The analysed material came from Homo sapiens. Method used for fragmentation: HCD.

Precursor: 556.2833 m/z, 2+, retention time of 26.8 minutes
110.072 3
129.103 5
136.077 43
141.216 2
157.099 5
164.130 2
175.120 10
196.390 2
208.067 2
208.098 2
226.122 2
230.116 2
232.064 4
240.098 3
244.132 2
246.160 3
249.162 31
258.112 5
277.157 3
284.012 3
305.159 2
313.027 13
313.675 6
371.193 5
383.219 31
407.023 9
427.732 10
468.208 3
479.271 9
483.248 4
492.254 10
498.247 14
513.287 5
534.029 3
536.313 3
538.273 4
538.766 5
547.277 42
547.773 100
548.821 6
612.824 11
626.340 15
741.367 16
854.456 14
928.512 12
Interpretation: QELDKDHAR (confidence 99%)
Modified residues: none; Formula: C45H74N16O17; Calculated mass: 1110.5418 Da; Error: +9.2 ppm; Bonds covered: 8 of 8; Neutral mass: 1110.552 Da; Residues the ladder does not order: none
Annotated peaks: imm H 110.07 | y(1) 175.12 | a(2) 230.12 | b(2)-H2O 240.10 | internal DK 244.13 | y(2) 246.16 | b(2) 258.11 | y(5)-NH3^2 305.16 | y(5)^2 313.68 | b(3) 371.19 | y(3) 383.22 | y(7)^2 427.73 | b(4)-H2O 468.21 | y(8)-H2O^2 483.25 | y(8)^2 492.25 | y(4) 498.25 | parent-H2O^2 547.28 | parent-NH3^2 547.77 | y(5) 626.34 | y(6) 741.37 | y(7) 854.46